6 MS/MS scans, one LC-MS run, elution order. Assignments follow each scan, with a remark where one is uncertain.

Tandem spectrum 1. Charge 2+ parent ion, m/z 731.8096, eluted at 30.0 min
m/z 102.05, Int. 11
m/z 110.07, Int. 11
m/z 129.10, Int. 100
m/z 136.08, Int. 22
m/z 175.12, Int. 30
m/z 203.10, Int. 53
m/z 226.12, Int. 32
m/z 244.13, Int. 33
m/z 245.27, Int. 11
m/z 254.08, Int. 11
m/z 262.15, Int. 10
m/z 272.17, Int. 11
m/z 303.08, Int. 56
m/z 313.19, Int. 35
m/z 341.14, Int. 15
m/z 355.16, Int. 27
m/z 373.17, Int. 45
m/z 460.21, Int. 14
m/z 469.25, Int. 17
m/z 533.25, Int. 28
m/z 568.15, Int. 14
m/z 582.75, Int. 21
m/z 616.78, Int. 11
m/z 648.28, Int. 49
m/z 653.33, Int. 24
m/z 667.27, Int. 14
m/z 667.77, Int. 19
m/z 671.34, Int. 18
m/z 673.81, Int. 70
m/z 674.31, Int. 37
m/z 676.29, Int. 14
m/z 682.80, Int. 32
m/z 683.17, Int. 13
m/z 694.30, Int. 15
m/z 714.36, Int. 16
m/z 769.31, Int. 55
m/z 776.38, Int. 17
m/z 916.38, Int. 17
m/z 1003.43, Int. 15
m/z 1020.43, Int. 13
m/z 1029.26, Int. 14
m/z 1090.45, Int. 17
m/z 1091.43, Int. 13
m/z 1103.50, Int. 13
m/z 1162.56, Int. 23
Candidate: DKESSFPSKSS[+79.9663]PS
Confidence: 0.55
Other possibilities: DKESSFPSKS[+79.9663]SPS (0.30); DKESSFPS[+79.9663]KSSPS (0.10)
Positional isomers that this scan does not fully resolve.
Protein match: Sodium-driven chloride bicarbonate exchanger (SLC4A10, Q6U841)
Peak annotations for the first candidate: 203.10 (y2); 769.31 (y7); 916.38 (y8); 1090.45 (y10); 674.31 (y12++); 244.13 (b2); 373.17 (b3); 460.21 (b4); 694.30 (b6); 671.34 (y7-H3PO4); 226.12 (b2-H2O); 355.16 (b3-H2O); 676.29 (b6-H2O); 1162.56 (b11-H3PO4); 313.19 (internal PSK); 102.05 (imm(E))

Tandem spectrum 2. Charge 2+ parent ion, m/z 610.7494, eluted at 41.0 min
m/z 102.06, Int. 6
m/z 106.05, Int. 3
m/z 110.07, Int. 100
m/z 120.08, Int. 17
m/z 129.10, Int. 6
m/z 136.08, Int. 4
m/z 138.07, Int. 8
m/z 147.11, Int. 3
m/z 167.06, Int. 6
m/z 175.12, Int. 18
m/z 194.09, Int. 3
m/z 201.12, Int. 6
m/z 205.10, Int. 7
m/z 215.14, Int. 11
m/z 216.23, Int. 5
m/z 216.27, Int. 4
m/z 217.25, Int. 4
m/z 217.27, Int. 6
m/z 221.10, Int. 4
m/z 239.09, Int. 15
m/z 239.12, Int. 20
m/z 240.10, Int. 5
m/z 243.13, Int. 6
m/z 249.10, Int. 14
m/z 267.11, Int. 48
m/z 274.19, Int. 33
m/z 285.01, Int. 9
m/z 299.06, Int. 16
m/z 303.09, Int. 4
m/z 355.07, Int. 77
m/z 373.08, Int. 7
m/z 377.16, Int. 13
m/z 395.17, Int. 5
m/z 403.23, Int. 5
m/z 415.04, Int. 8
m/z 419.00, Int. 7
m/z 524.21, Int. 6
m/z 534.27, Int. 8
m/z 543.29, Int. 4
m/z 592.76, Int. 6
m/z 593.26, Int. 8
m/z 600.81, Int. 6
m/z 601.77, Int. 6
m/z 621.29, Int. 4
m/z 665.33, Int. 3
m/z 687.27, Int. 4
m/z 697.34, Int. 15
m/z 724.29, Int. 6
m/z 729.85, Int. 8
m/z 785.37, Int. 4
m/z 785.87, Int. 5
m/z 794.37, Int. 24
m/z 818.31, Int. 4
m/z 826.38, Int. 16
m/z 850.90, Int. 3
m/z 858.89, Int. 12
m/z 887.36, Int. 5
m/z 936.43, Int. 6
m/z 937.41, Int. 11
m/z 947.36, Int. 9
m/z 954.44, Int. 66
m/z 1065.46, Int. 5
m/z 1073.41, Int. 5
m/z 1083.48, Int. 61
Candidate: FGEYCSSENGK
Confidence: 0.85
Other possibilities: other (0.15)
Chemical formula: C51H73N13O20S | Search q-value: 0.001 | Protein match: Uncharacterized protein KIAA0513 (KIAA0513, O60268)
Peak annotations: 147.11 (y1); 621.29 (y6); 724.29 (y7); 887.36 (y8); 1073.41 (y10); 205.10 (b2); 129.10 (y1-H2O); 102.06 (imm(E)); 120.08 (imm(F)); 136.08 (imm(Y))

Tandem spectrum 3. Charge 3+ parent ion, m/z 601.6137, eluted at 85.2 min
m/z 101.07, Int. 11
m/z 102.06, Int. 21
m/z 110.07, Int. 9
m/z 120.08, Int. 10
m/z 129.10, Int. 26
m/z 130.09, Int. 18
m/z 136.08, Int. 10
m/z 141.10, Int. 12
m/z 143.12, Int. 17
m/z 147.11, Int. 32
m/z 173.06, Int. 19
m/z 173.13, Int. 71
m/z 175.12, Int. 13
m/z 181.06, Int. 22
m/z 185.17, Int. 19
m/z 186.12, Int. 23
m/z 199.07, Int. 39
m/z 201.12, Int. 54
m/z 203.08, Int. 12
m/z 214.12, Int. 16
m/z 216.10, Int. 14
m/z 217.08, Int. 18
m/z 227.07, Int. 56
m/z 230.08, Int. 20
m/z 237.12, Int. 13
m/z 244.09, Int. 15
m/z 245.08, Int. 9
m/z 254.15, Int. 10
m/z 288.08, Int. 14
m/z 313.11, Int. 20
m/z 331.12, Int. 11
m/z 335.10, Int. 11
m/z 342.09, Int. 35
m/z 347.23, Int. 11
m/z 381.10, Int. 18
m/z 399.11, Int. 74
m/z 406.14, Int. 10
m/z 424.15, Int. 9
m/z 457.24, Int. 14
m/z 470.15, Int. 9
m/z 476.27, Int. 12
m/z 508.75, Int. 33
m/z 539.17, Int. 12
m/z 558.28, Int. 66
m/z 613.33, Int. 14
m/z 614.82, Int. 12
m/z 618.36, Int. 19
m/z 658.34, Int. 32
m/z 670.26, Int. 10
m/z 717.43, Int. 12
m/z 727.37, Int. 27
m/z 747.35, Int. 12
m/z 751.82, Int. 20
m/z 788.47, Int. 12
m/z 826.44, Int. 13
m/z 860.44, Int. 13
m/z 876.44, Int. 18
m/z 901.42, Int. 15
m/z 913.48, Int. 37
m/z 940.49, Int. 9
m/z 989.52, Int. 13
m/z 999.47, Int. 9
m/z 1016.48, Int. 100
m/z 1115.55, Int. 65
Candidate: EDDGASIVCSVNHESLK
Confidence: 0.99
Other possibilities: none
Chemical formula: C73H119N21O30S | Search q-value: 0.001 | Protein match: Cell adhesion molecule 3 (CADM3, Q8N126)
Peak annotations: 147.11 (y1); 347.23 (y3); 476.27 (y4); 613.33 (y5); 727.37 (y6); 826.44 (y7); 913.48 (y8); 457.24 (y8++); 1016.48 (y9); 508.75 (y9++); 1115.55 (y10); 558.28 (y10++); 614.82 (y11++); 658.34 (y12++); 245.08 (b2); 129.10 (y1-H2O); 130.09 (y1-NH3); 999.47 (y9-NH3); 227.07 (b2-H2O); 342.09 (b3-H2O); 399.11 (b4-H2O); 470.15 (b5-H2O); 670.26 (b7-H2O); 102.06 (a1); 217.08 (a2); 173.06 (internal DG); 173.13 (internal SI-CO); 186.12 (internal VN-CO); 201.12 (internal SI); 203.08 (internal VC); 214.12 (internal VN); 216.10 (internal GAS); 244.09 (internal DGA); 288.08 (internal DDG); 331.12 (internal DGAS); 110.07 (imm(H))

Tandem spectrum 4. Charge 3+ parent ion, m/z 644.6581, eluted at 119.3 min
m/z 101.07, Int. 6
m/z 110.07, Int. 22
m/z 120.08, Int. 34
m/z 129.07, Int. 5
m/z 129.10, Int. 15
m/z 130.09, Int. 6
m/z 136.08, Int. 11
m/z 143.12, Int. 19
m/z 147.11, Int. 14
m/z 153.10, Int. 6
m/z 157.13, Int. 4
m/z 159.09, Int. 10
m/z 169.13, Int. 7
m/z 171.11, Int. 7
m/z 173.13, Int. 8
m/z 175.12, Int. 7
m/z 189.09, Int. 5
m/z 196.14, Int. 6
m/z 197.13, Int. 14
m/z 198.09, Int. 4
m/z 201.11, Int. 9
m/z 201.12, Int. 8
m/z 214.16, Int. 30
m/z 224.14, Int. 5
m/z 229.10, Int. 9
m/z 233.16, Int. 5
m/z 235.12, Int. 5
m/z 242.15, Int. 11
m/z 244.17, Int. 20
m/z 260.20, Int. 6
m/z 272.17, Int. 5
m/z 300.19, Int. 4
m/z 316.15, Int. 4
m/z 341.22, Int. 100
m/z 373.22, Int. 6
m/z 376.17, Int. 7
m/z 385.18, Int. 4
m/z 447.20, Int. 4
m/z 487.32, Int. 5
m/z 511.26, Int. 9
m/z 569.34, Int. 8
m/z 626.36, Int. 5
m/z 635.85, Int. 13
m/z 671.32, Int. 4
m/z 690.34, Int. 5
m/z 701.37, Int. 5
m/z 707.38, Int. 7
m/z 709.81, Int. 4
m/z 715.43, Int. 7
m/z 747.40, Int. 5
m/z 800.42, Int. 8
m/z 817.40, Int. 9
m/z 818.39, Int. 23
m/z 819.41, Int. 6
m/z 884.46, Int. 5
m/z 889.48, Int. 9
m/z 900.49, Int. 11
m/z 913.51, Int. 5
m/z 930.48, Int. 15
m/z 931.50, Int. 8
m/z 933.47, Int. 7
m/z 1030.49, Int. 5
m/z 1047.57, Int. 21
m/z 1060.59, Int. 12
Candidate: STVPHAYATADCDLGAVLK
Confidence: 0.80
Other possibilities: other (0.20)
Peak annotations: 147.11 (y1); 260.20 (y2); 487.32 (y5); 244.17 (y5++); 715.43 (y7); 933.47 (y9); 189.09 (b2); 129.10 (y1-H2O); 130.09 (y1-NH3); 800.42 (y8-H2O); 110.07 (imm(H)); 136.08 (imm(Y))

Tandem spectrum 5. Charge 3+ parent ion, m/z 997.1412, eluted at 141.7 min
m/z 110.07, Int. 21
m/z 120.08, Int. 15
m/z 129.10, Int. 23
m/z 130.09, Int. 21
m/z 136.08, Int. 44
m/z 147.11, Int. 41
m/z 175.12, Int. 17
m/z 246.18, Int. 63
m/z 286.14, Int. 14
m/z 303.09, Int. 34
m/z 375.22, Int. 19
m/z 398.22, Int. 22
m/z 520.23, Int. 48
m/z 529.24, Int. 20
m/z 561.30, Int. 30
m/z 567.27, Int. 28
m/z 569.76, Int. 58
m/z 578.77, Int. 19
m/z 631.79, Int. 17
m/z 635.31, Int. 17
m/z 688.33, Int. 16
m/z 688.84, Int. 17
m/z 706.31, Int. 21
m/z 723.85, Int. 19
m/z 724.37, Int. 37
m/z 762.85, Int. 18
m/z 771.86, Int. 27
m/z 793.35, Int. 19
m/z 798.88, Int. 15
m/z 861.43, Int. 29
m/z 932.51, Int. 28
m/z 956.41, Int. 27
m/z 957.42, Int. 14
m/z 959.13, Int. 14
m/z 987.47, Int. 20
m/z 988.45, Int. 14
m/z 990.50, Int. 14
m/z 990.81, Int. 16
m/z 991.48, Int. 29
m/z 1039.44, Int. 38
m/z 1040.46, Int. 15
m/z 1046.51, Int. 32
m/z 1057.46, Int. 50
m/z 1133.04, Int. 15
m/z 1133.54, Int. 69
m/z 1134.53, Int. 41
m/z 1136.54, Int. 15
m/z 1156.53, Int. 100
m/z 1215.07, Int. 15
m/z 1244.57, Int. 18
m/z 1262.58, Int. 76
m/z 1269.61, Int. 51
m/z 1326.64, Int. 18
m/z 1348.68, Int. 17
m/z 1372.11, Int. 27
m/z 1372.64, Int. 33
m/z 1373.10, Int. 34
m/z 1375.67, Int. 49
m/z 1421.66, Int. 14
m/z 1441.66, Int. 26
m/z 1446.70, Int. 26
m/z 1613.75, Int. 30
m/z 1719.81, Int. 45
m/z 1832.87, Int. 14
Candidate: DRFTGESYTVLGDTAIESGQHYWEVK via the M+1 peak
Confidence: 0.99
Other possibilities: none
Chemical formula: C133H194N34O45 | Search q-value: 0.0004 | Protein match: FSD1-like protein (FSD1L, Q9BXM9)
Peak annotations: 147.11 (y1); 246.18 (y2); 375.22 (y3); 561.30 (y4); 724.37 (y5); 861.43 (y6); 1046.51 (y8); 1133.54 (y9); 567.27 (y9++); 1262.58 (y10); 631.79 (y10++); 1375.67 (y11); 688.33 (y11++); 1446.70 (y12); 723.85 (y12++); 1719.81 (y15); 1832.87 (y16); 706.31 (b6); 793.35 (b7); 956.41 (b8); 1057.46 (b9); 529.24 (b9++); 1156.53 (b10); 578.77 (b10++); 1269.61 (b11); 635.31 (b11++); 1326.64 (b12); 1441.66 (b13); 771.86 (b14++); 1613.75 (b15); 1133.04 (b21++); 1372.11 (b24++); 1421.66 (b25++); 129.10 (y1-H2O); 130.09 (y1-NH3); 1244.57 (y10-H2O); 1039.44 (b9-H2O); 520.23 (b9-H2O++); 569.76 (b10-H2O++); 762.85 (b14-H2O++); 798.88 (b15-NH3++); 990.81 (p-H2O+++); 286.14 (internal LGD); 110.07 (imm(H)); 120.08 (imm(F)); 136.08 (imm(Y)); 688.84 (y11++ 13C)

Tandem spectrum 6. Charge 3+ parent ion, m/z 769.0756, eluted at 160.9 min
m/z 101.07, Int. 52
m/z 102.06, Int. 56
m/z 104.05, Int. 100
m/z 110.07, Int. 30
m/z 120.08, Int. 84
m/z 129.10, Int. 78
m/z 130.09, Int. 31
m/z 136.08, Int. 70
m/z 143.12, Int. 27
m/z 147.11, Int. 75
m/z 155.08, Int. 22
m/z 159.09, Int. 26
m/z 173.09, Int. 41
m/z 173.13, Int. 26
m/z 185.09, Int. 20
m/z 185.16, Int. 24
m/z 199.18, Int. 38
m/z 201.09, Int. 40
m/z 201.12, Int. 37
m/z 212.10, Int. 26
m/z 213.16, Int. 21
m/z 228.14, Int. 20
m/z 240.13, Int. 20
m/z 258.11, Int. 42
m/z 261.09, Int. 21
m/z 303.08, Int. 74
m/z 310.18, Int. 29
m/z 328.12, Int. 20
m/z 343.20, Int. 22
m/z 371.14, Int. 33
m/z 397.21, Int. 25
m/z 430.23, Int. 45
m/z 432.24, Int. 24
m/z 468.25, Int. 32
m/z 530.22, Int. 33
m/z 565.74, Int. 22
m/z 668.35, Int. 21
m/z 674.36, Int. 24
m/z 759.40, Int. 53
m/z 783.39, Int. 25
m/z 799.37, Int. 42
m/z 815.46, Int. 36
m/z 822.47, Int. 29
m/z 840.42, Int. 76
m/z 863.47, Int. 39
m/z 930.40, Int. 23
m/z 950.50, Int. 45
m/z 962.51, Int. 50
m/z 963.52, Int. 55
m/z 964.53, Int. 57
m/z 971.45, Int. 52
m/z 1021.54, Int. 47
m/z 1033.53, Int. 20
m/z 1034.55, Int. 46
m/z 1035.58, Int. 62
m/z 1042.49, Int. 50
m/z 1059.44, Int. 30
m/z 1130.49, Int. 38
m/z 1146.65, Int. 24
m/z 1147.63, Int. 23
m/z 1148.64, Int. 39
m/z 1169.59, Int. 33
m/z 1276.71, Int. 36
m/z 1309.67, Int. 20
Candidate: AEGLMLEKEPAIASPDIMFIK via the M+2 peak
Confidence: 0.90
Other possibilities: none
Chemical formula: C104H171N23O31S2 | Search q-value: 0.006 | Protein match: Anoctamin-3 (ANO3, Q9BYT9)
Peak annotations: 147.11 (y1); 863.47 (y7); 432.24 (y7++); 950.50 (y8); 1021.54 (y9); 201.09 (b2); 258.11 (b3); 1169.59 (b11); 129.10 (y1-H2O); 130.09 (y1-NH3); 668.35 (b13-H2O++); 173.09 (a2); 343.20 (internal AIAS); 102.06 (imm(E)); 104.05 (imm(M)); 120.08 (imm(F))

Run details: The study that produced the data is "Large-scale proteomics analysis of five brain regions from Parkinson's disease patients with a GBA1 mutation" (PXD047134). The sample was prepared from Homo sapiens. Tissue lysed in 5% SDS, S-Trap digestion with trypsin, nanoUPLC C18 (T3 HSS) 150 min gradient, Q Exactive HFX, data-dependent acquisition Top20. Conditions of this sample: material: brain tissue; clinical group: idiopathic Parkinson's disease. Digest: trypsin. The technique used to fragment the peptides was HCD.